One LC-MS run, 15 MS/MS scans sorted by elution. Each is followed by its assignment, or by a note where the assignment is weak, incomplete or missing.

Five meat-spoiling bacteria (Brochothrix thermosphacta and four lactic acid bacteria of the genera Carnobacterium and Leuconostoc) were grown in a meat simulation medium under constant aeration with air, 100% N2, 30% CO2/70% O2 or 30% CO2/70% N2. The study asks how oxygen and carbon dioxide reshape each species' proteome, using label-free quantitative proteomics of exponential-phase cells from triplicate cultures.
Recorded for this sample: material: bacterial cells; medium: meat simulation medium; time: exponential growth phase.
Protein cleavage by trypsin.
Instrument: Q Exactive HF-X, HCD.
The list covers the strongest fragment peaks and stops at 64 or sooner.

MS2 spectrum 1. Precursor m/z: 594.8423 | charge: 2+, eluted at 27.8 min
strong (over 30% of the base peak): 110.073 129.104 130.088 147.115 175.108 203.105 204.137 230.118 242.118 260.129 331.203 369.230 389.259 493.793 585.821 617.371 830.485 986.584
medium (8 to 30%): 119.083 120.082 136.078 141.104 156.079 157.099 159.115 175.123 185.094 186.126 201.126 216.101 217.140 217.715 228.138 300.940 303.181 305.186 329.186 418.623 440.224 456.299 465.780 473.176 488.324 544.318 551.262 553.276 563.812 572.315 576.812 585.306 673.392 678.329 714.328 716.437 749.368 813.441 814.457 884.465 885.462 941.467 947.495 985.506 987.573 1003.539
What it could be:
- TTGVNVEVGK[Carbamidomethyl]K | 70%
Explained peaks:
- y1-H2O, 129.10
- y7, 830.49
- y9, 986.58
- y1-NH3, 130.09
- b2, 203.11
- b3-H2O, 242.12
- y5, 617.37
- b3, 260.13
- a2, 175.11
- y9++, 493.79
- y1, 147.12
- y3, 389.26
- y6, 716.44
- y4, 488.32
- b6, 572.32
- b2-H2O, 185.09
- y10++, 544.32

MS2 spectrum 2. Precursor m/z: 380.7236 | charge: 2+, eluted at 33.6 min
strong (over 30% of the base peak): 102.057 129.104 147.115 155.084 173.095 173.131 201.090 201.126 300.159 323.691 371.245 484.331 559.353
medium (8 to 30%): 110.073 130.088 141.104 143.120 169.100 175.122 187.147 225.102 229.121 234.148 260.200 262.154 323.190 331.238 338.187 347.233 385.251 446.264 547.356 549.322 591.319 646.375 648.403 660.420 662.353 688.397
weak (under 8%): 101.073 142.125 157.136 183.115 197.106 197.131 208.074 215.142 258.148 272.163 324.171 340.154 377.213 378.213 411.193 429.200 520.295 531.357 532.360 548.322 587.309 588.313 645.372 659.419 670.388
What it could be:
- AELDAIK via the M+1 peak | 99%
Explained peaks:
- a2, 173.10
- y5, 559.35
- y1, 147.12
- LDA internal, 300.16
- b2, 201.09
- y1-H2O, 129.10
- imm E, 102.06
- y1-NH3, 130.09
- y3, 331.24
- y4, 446.26
- y2, 260.20
- y6, 688.40
- y6-H2O, 670.39
- b4, 429.20
- b4-H2O, 411.19

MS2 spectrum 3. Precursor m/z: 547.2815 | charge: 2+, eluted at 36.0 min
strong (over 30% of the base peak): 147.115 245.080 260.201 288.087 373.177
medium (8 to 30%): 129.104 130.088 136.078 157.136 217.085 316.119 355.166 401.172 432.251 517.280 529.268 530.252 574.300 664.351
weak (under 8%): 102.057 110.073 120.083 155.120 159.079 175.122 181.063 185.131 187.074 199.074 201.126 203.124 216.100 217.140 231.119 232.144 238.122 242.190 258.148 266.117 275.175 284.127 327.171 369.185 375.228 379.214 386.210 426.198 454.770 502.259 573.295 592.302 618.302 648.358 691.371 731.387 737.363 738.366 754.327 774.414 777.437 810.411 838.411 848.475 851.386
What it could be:
- DEALFNQQK via the M+1 peak | 99%
Explained peaks:
- y1, 147.12
- b2, 245.08
- y1-H2O, 129.10
- a2, 217.09
- b3, 316.12
- y5, 664.35
- y1-NH3, 130.09
- y4, 517.28
- y7, 848.48
- y6, 777.44
- imm F, 120.08
- imm E, 102.06
- y2-NH3, 258.15
- y2, 275.18
- y3-NH3, 386.21

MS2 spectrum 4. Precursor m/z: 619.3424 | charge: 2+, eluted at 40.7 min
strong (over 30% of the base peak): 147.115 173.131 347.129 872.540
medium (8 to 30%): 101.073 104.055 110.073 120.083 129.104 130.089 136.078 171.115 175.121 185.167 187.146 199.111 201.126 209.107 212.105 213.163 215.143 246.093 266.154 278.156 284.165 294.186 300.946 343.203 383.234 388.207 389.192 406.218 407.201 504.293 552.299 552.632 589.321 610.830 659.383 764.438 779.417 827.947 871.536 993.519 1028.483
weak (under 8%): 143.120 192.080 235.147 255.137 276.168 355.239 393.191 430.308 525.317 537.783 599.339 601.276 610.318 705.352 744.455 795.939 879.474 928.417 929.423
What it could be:
- KVEEQSGALFK via the M+2 peak | 30%
- KVEEQ[Deamidated]SGALFK via the M+1 peak | 5%
Either deamidation, or the instrument picked a heavier isotope.
Explained peaks, taking the likeliest candidate:
- y1, 147.12
- imm F, 120.08
- y2, 294.19
- y1-NH3, 130.09
- y8, 879.47
- y2-H2O, 276.17

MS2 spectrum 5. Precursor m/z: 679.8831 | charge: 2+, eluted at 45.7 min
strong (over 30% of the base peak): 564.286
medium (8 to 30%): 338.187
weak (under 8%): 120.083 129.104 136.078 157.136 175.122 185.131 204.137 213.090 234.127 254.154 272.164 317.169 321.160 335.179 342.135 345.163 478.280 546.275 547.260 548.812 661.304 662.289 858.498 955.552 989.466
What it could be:
- IASMPPLKDVMR via the M+1 peak | 90%
Explained peaks:
- y8++, 478.28
- y1, 175.12
- y8, 955.55
- b3, 272.16
- b2, 185.13
- b3-H2O, 254.15
- y7, 858.50
- a2, 157.14

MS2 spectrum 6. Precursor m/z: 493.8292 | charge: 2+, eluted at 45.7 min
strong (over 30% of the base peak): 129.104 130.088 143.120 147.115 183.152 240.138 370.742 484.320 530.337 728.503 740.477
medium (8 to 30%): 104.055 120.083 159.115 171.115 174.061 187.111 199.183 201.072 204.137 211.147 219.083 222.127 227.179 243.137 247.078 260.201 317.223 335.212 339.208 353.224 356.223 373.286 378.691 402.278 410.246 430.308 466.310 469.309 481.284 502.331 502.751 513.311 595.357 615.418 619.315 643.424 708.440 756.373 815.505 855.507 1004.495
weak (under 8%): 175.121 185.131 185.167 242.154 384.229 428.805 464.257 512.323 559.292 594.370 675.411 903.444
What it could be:
- EKLLELIK via the M+1 peak | 98%
Explained peaks:
- y1-H2O, 129.10
- y1, 147.12
- b2-H2O, 240.14
- y6, 728.50
- y1-NH3, 130.09
- b4, 484.32
- y5, 615.42
- b3-H2O, 353.22
- LLE internal, 356.22
- y2, 260.20
- y4, 502.33
- LLEL internal, 469.31
- y3, 373.29
- b5-H2O, 595.36
- b4-H2O, 466.31
- b6-H2O, 708.44
- y7++, 428.81

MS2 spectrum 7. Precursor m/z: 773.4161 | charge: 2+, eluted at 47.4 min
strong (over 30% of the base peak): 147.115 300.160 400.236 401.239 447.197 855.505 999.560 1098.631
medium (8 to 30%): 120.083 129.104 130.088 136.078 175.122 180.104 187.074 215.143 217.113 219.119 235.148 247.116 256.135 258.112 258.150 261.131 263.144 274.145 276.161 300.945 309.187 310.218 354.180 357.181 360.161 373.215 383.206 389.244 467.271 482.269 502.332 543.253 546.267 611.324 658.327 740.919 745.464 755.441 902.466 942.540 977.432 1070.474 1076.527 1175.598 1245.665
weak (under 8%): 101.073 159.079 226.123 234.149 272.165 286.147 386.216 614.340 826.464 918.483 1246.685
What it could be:
- DALM[Oxidation]VGSPQQIIEK via the M+1 peak | 99%
Explained peaks:
- y9, 999.56
- b4, 447.20
- b3, 300.16
- y7, 855.51
- y10, 1098.63
- y1, 147.12
- b2, 187.07
- y1-H2O, 129.10
- LM[Oxidation] internal, 261.13
- y3, 389.24
- M[Oxidation]V-CO internal, 219.12
- y2, 276.16
- y8, 942.54
- y2-H2O, 258.15
- PQQ internal, 354.18
- y11, 1245.67
- PQQI internal, 467.27
- b5-CH4SO, 482.27
- b5, 546.27
- y4, 502.33
- M[Oxidation]V internal, 247.12
- prec-CH4SO++, 740.92
- y1-NH3, 130.09
- a2, 159.08
- PQ internal, 226.12
- a3, 272.17
- imm Q, 101.07

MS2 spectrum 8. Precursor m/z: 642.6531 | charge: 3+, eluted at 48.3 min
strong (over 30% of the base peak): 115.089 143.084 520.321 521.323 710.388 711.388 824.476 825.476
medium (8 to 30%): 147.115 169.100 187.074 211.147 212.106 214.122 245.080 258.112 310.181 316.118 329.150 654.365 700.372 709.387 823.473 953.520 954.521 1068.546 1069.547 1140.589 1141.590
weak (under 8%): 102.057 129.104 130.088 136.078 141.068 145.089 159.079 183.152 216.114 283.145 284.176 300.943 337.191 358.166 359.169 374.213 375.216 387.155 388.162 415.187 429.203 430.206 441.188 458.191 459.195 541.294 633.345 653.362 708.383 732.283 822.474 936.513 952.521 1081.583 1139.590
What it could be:
- [Carbamidomethyl]-WC[Carbamidomethyl]AAEGLPNAVTLSDHK | 40%
Explained peaks:
- y1, 147.12
- y6, 700.37
- y1-NH3, 130.09
- a1, 216.11
- y1-H2O, 129.10
- imm E, 102.06
- y10++, 541.29
- b6, 732.28
- y10, 1081.58
- y2, 284.18

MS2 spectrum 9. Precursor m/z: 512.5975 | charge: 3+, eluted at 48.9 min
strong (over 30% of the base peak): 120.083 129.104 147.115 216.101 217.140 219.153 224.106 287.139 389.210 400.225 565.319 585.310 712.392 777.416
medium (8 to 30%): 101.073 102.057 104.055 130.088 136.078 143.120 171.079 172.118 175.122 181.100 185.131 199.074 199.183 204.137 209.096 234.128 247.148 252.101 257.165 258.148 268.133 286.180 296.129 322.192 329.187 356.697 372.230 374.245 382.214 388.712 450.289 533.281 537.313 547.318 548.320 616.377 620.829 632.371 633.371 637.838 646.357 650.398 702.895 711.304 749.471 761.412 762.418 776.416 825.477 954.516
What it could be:
- D[Dehydrated]TPASQELFDKFR | 45%
- DT[Dehydrated]PASQELFDKFR | 45%
These differ only in where the modification sits.
Explained peaks, taking the likeliest candidate:
- imm F, 120.08
- ASQ internal, 287.14
- y5, 712.39
- y4, 565.32
- y9++, 585.31
- y10++, 620.83
- y3, 450.29
- a3, 268.13
- y6, 825.48
- imm Q, 101.07
- y8-NH3++, 533.28
- y7, 954.52
- b7, 711.30
- b2, 199.07
- a2, 171.08
- y1, 175.12
- y5++, 356.70
- imm E, 102.06
- y2, 322.19
- b3, 296.13

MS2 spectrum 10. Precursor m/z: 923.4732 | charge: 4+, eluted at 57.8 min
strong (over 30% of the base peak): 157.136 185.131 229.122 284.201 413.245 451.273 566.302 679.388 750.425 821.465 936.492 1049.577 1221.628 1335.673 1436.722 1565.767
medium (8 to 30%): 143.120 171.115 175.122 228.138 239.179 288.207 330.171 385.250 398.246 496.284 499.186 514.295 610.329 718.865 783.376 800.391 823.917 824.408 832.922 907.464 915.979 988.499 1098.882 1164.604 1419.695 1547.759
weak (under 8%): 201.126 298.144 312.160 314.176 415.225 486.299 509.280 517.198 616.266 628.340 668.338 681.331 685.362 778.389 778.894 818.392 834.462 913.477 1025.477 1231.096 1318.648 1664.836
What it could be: unidentified

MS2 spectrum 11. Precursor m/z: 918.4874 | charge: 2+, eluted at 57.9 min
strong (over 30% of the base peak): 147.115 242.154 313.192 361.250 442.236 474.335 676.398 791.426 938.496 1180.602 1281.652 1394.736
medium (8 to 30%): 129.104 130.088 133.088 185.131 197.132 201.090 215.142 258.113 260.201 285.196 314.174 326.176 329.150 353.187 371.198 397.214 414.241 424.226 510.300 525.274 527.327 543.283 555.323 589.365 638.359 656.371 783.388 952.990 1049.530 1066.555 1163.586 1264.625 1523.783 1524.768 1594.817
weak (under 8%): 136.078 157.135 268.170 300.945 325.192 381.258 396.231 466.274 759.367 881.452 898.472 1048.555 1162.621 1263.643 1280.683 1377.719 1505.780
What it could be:
- GALAELTNQFDSN[Deamidated]LTIK | 99%
Explained peaks:
- b3, 242.15
- y11, 1281.65
- y10, 1180.60
- y4, 474.34
- y3, 361.25
- y8, 938.50
- b5, 442.24
- y6, 676.40
- y12, 1394.74
- b4, 313.19
- y1, 147.12
- y7, 791.43
- LAE internal, 314.17
- y5, 589.37
- y13, 1523.78
- a5, 414.24
- b6, 555.32
- y2, 260.20
- y9, 1066.56
- a6, 527.33
- AE internal, 201.09
- AL internal, 185.13
- LT-H2O internal, 197.13
- a4, 285.20
- y9-NH3, 1049.53
- b5-H2O, 424.23
- y1-NH3, 130.09
- y11-NH3, 1264.63
- b7, 656.37
- y1-H2O, 129.10
- LT internal, 215.14
- y9-NH3++, 525.27
- b7-H2O, 638.36
- y14, 1594.82
- b9-NH3, 881.45
- y9-H2O, 1048.56
- y11-H2O, 1263.64
- b9, 898.47
- y12-NH3, 1377.72
- AL-CO internal, 157.14
- y13-H2O, 1505.78

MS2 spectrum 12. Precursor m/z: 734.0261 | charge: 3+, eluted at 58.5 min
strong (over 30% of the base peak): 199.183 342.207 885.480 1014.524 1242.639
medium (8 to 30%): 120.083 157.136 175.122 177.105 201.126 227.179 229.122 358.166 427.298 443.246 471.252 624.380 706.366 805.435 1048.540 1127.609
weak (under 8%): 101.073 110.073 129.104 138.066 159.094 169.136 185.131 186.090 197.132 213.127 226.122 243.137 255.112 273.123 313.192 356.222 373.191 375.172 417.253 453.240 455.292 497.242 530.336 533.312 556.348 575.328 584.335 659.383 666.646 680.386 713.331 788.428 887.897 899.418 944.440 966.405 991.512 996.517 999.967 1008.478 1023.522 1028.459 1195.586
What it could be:
- AIQLSN[Ammonia-loss]AFTDKEWEFFDR | 30%
Explained peaks:
- a2, 157.14
- imm F, 120.08
- y1, 175.12
- b2, 185.13
- y16++, 1008.48
- y2-NH3, 273.12
- y16-NH3++, 999.97
- y15++, 944.44
- y14++, 887.90
- imm Q, 101.07
- y6, 899.42
- b3, 313.19
- imm W, 159.09
- y7, 1028.46
- y5, 713.33

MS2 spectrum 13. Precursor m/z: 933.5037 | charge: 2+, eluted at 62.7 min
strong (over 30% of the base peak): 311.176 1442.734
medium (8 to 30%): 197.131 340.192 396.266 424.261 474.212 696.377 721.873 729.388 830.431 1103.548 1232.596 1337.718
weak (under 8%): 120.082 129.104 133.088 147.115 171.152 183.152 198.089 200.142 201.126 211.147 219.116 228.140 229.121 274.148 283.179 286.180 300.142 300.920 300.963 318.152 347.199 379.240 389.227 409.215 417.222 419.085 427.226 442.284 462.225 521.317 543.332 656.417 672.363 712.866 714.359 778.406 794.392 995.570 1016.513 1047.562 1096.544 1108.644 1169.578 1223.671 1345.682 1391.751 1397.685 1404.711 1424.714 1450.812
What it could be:
- [Delta:H(2)C(2)]-IGNLPIESWTGPLDAEK | 85%
Explained peaks:
- b3, 311.18
- y13, 1442.73
- a4, 396.27
- b4, 424.26
- y7, 729.39
- b2, 197.13
- y8, 830.43
- y10, 1103.55
- y11, 1232.60
- y13++, 721.87
- PIE internal, 340.19
- y9, 1016.51
- LP-CO internal, 183.15
- PIES internal, 427.23
- y6, 672.36
- LP internal, 211.15
- y1, 147.12
- b5, 521.32
- y3, 347.20
- y4, 462.23
- y12, 1345.68
- y13-H2O, 1424.71
- y1-H2O, 129.10
- LD internal, 229.12
- a3, 283.18
- LD-CO internal, 201.13
- y13-H2O++, 712.87
- PIESWT internal, 714.36

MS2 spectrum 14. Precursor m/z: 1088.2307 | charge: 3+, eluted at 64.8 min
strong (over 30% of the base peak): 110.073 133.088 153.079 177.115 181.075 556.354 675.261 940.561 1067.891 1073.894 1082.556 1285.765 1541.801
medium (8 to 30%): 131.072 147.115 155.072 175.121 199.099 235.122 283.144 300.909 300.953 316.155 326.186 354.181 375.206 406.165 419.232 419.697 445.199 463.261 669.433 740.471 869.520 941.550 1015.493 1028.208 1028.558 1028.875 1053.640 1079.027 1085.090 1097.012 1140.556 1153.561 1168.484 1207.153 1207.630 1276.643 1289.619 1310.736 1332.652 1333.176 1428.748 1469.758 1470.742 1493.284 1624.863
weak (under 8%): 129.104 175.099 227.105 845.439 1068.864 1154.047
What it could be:
- [Carbamyl]-HPETNEVMIRPDELFTQEIAEAIPAAGIK | 35%
Explained peaks:
- y6, 556.35
- a1, 153.08
- b1, 181.08
- y28++, 1541.80
- imm H, 110.07
- y10, 940.56
- prec-NH3+++, 1082.56
- y9, 869.52
- y1, 147.12
- y28+++, 1028.21
- y8, 740.47
- y11, 1053.64
- y7, 669.43
- y20++, 1085.09
- b19-NH3++, 1153.56
- b18-NH3++, 1097.01
- y26++, 1428.75
- y22++, 1207.15
- y13, 1310.74
- y27++, 1493.28
- PE internal, 227.11
- y1-H2O, 129.10

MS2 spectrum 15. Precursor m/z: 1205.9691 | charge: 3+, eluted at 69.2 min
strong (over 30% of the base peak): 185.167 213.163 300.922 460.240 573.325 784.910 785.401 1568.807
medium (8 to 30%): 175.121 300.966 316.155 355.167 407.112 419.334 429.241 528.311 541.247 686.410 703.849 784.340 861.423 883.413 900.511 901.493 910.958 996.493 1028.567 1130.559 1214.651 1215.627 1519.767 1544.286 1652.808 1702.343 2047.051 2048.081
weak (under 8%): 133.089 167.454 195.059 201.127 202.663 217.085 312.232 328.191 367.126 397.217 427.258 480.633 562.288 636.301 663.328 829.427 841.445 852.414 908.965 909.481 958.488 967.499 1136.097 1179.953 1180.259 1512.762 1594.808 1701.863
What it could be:
- VIVDTPAMTVDRPFDYLIPEQWQDVILPGMR via the M+1 peak | 99%
Explained peaks:
- y4, 460.24
- y13, 1568.81
- y13++, 784.91
- b2, 213.16
- a2, 185.17
- y5, 573.33
- y6, 686.41
- y26++, 1544.29
- PEQ internal, 355.17
- VDT internal, 316.16
- b5, 528.31
- y9, 1028.57
- y8, 900.51
- y10, 1214.65
- IVDT internal, 429.24
- PEQWQD internal, 784.34
- b16++, 910.96
- b18, 2047.05
- y1, 175.12
- PEQW internal, 541.25
- b26-H2O++, 1512.76
- y29++, 1701.86
- b3, 312.23
- y14++, 841.45
- y27++, 1594.81
- IVD internal, 328.19
- DT internal, 217.09
- b4, 427.26
- b15++, 829.43
- b17-H2O++, 958.49
- TV internal, 201.13
- b17++, 967.50